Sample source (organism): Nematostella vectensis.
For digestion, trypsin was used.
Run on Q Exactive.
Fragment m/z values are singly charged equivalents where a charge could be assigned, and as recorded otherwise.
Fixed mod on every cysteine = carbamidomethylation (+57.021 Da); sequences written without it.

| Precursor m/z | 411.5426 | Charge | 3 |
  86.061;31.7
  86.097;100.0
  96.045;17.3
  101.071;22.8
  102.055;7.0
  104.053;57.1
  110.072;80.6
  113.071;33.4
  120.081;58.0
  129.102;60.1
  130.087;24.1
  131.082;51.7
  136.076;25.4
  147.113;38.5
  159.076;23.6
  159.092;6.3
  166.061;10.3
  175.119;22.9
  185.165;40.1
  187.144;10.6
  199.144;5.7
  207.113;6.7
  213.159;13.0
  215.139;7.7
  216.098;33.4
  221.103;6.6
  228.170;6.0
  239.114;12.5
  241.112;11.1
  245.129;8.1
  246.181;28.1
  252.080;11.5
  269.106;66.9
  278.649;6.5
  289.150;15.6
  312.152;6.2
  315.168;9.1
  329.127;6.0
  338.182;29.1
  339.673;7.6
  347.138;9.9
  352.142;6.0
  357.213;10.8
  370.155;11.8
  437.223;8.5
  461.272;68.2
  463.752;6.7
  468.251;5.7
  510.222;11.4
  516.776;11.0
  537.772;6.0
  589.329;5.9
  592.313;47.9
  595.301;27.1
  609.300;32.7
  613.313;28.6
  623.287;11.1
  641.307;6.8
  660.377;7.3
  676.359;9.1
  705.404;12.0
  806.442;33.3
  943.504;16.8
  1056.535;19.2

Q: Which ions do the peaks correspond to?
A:
* 86.10 = imm(L/I)
* 101.07 = imm(Q)
* 104.05 = imm(M)
* 110.07 = imm(H)
* 129.10 = y1-18
* 130.09 = y1-17
* 131.08 = a2
* 147.11 = y1
* 159.08 = b2
* 187.14 = TL-28 internal
* 215.14 = TL internal
* 216.10 = SQ internal
* 221.10 = HT-18 internal
* 228.17 = y2-18
* 239.11 = HT internal
* 241.11 = MH-28 internal
* 246.18 = y2
* 269.11 = MH internal
* 312.15 = b6-18^2
* 315.17 = SQV internal
* 329.13 = MSQ-18 internal
* 347.14 = MSQ internal
* 352.14 = TMH-18 internal
* 357.21 = y3-17
* 370.16 = TMH internal
* 461.27 = y4
* 537.77 = y9^2
* 592.31 = y5
* 613.31 = a6
* 641.31 = b6
* 806.44 = y7
* 943.50 = y8
* 1056.54 = y9-18

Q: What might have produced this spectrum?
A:
* GTMHTLMSQVK (99%)

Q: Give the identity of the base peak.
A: m/z 86.097 is assigned as imm(L/I), that is, the immonium ion of leucine or isoleucine.

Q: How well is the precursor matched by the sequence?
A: A theoretical m/z of 411.5424 puts the error at +0.5 ppm.

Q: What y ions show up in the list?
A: y1, y2, y4, y5, y7, y8 and y9.

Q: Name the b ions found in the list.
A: b2 and b6.